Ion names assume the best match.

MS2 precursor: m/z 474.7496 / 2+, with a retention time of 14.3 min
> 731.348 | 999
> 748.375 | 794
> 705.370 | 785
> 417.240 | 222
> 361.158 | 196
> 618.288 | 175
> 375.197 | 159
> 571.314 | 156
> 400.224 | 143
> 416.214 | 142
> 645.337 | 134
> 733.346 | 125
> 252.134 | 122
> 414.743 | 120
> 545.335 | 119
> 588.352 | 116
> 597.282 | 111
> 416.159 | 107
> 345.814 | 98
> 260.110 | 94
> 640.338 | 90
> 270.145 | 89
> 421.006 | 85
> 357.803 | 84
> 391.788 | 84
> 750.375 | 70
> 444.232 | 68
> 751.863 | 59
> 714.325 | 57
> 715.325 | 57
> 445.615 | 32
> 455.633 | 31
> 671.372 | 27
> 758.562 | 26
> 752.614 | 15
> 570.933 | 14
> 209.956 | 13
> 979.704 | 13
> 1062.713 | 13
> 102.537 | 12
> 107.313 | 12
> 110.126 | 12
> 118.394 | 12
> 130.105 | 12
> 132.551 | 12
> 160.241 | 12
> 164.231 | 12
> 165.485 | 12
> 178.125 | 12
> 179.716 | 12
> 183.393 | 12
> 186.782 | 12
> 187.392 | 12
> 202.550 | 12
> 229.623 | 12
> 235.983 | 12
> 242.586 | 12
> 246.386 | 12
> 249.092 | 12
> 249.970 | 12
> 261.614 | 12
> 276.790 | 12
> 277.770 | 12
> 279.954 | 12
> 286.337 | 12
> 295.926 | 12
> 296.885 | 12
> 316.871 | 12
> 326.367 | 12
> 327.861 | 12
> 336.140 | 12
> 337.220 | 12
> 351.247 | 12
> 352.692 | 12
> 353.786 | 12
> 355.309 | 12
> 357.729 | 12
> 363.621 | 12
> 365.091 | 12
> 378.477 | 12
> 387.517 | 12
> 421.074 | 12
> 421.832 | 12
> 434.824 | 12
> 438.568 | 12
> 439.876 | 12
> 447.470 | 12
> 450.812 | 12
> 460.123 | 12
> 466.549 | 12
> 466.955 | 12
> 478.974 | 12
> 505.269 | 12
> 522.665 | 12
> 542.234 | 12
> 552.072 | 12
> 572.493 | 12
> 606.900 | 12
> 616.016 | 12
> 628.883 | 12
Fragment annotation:
417.240	y3 +EIR
588.352	y4 +K[Carbamyl]
748.375	y5 +C[Carbamidomethyl]
361.158	b3 +TVC[Carbamidomethyl]
400.224	y3-NH3
571.314	y4-NH3
731.348	y5-NH3
Ranked matches:
1. TVC[Carbamidomethyl]K[Carbamyl]EIR - favoured, 65%
Measured neutral mass: 947.485 Da

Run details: Protease: trypsin. Tandem mass spectra were obtained on maXis.